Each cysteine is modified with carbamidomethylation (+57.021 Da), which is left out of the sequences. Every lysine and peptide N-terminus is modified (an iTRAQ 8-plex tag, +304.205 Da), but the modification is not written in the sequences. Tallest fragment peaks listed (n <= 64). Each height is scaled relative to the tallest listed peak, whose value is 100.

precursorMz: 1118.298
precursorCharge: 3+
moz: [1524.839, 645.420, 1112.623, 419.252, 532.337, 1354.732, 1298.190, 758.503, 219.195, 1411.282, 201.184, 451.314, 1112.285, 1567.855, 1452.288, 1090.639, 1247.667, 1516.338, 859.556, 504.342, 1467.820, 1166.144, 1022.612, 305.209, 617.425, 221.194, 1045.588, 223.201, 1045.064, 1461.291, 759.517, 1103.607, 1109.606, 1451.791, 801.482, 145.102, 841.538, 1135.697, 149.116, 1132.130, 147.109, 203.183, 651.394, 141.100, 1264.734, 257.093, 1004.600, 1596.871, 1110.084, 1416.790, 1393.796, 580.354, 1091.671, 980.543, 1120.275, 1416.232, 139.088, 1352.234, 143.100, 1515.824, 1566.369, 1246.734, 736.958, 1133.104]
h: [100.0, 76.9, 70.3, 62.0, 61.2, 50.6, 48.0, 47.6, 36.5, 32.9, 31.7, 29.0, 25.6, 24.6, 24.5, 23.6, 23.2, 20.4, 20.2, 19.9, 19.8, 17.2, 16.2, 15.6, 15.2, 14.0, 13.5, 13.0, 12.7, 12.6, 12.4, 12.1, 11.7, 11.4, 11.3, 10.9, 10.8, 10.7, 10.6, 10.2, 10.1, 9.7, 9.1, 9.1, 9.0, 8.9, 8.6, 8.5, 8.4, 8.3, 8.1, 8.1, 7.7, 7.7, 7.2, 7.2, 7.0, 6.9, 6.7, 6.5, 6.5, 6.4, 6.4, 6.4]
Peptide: NLILTYIEETQEEILRPLTQAEK
Probability correct: 0.99
Other contenders: none found
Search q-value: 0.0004
From protein: ATP-dependent clp protease ATP-binding subunit (clpC, A0A6B9XNB8)
Identified fragments:
- 305.209: tag ion
- 419.252: b_1
- 451.314: y_1
- 504.342: a_2
- 532.337: b_2
- 580.354: y_2
- 617.425: a_3
- 645.420: b_3
- 651.394: y_3
- 736.958: y_10++
- 758.503: b_4
- 801.482: y_11++
- 841.538: b_5-H2O
- 859.556: b_5
- 980.543: y_14++
- 1004.600: b_6-H2O
- 1022.612: b_6
- 1045.064: y_15++
- 1090.639: y_7
- 1109.606: y_16++
- 1112.285: p-H2O+++
- 1112.623: p-NH3+++
- 1132.130: b_16++
- 1135.697: b_7
- 1166.144: y_17++
- 1246.734: y_8
- 1247.667: y_18++
- 1264.734: b_8
- 1298.190: y_19++
- 1354.732: y_20++
- 1393.796: b_9
- 1411.282: y_21++
- 1451.791: b_22++
- 1452.288: b_22++ M+1
- 1467.820: y_22++

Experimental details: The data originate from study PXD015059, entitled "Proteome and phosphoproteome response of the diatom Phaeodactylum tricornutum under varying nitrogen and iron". Organism of origin: Phaeodactylum tricornutum. Conditions of this sample: material: cells. Proteolysis: trypsin. Which instrument? LTQ Orbitrap Velos.